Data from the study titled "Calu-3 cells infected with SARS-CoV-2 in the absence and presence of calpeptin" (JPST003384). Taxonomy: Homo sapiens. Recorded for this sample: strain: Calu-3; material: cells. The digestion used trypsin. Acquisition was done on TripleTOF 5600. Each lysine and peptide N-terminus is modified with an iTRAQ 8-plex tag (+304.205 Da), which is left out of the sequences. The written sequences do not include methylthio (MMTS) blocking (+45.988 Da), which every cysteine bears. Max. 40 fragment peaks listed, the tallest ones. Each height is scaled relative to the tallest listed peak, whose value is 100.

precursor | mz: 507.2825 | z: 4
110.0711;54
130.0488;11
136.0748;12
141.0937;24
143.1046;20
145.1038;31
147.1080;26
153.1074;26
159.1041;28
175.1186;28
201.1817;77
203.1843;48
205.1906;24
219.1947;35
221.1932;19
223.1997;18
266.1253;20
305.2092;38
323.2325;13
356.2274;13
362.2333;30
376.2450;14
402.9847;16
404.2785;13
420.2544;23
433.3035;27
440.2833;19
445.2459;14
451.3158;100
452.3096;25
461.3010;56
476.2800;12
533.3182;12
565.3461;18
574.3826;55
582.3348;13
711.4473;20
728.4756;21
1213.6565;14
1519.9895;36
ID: GVLHQFSGTETNK (high)
Monoisotopic mass: 2025.1105 Da | Mass error: -4.7 ppm | Bonds covered: 6 of 12 | Observed mass: 2025.101 Da | Order not fixed by the main ion series: F6-N12
Fragment matches:
m/z 110.0711: Imm-H
m/z 305.2092: cleaved tag
m/z 356.2274: b4 2+
m/z 362.2333: b1
m/z 420.2544: b5 2+
m/z 433.3035: a2
m/z 451.3158: y1
m/z 461.3010: b2
m/z 574.3826: b3
m/z 711.4473: b4
m/z 1213.6565: b9-H2O